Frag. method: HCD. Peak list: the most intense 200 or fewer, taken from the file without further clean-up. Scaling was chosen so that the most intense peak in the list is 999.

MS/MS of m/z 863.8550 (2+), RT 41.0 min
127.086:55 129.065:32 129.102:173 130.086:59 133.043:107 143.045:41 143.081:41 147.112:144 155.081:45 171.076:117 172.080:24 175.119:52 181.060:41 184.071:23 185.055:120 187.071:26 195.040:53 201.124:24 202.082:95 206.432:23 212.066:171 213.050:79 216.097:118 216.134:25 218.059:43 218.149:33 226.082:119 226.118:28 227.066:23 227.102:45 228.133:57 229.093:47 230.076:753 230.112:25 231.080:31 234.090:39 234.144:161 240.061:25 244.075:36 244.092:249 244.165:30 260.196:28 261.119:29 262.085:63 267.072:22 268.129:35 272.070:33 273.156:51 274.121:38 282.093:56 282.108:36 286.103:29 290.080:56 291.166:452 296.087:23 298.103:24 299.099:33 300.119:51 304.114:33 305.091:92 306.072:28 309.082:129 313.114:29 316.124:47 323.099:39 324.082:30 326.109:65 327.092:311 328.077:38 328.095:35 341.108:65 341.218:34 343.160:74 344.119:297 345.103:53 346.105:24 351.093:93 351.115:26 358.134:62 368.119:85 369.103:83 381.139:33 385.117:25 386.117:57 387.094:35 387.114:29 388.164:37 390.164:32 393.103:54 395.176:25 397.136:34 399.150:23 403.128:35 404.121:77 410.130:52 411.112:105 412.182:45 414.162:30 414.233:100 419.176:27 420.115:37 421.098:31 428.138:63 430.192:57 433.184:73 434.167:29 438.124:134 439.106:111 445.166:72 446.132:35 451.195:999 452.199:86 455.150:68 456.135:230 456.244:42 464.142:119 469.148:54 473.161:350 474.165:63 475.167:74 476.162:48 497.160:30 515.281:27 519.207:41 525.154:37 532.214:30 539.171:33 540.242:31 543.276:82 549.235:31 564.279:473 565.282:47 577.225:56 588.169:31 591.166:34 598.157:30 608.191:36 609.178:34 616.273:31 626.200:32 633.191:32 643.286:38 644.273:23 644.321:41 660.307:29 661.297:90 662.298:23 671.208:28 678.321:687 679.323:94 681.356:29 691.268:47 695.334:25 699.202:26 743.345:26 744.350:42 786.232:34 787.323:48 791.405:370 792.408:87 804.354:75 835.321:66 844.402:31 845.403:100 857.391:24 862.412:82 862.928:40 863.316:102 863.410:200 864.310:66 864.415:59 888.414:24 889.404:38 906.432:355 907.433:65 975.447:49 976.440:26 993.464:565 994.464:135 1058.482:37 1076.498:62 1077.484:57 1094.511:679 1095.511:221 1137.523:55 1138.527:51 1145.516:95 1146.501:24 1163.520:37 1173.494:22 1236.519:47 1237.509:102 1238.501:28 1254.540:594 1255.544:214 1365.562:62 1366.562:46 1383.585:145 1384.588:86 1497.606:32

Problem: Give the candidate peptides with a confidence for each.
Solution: DNNEC(cam)TSDINLC(cam)GSK 99%

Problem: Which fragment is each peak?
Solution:
- 129.102: y1-18
- 130.086: y1-17
- 133.043: immonium C(cam)
- 147.112: y1
- 202.082: a2
- 212.066: b2-18
- 213.050: b2-17
- 216.097: internal-NE-28
- 216.134: y2-18
- 218.059: internal-C(cam)G
- 226.082: internal-NE-18
- 228.133: internal-IN
- 229.093: internal-NN
- 230.076: b2
- 231.080: b2 13C
- 234.090: internal-C(cam)T-28
- 234.144: y2
- 244.075: internal-C(cam)T-18
- 244.092: internal-NE
- 262.085: internal-C(cam)T
- 272.070: internal-EC(cam)-18
- 273.156: y3-18
- 274.121: internal-LC(cam)
- 286.103: internal-TSD-18
- 290.080: internal-EC(cam)
- 291.166: y3
- 304.114: internal-TSD
- 305.091: internal-C(cam)GS
- 316.124: a3
- 326.109: b3-18
- 327.092: b3-17
- 328.095: b3-17 13C
- 341.218: internal-INL
- 343.160: internal-DIN
- 344.119: b3
- 358.134: internal-NNE
- 388.164: internal-NLC(cam)
- 404.121: internal-NEC(cam)
- 430.192: internal-SDIN
- 433.184: y4-18
- 434.167: y4-17
- 445.166: a4
- 451.195: y4
- 452.199: y4 13C
- 455.150: b4-18
- 456.135: b4-17
- 456.244: internal-DINL
- 464.142: internal-C(cam)TSD
- 473.161: b4
- 474.165: b4 13C
- 564.279: y5
- 565.282: y5 13C
- 633.191: b5
- 660.307: y6-18
- 661.297: y6-17
- 662.298: y6-17 13C
- 678.321: y6
- 679.323: y6 13C
- 791.405: y7
- 792.408: y7 13C
- 888.414: y8-18
- 889.404: y8-17
- 906.432: y8
- 907.433: y8 13C
- 975.447: y9-18
- 993.464: y9
- 994.464: y9 13C
- 1076.498: y10-18
- 1077.484: y10-17
- 1094.511: y10
- 1095.511: y10 13C
- 1237.509: y11-17
- 1254.540: y11
- 1255.544: y11 13C
- 1365.562: y12-18
- 1366.562: y12-18 13C
- 1383.585: y12
- 1384.588: y12 13C

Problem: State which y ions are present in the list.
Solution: y1, y2, y3, y4, y5, y6, y7, y8, y9, y10, y11 and y12.

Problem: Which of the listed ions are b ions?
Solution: b2, b3, b4 and b5.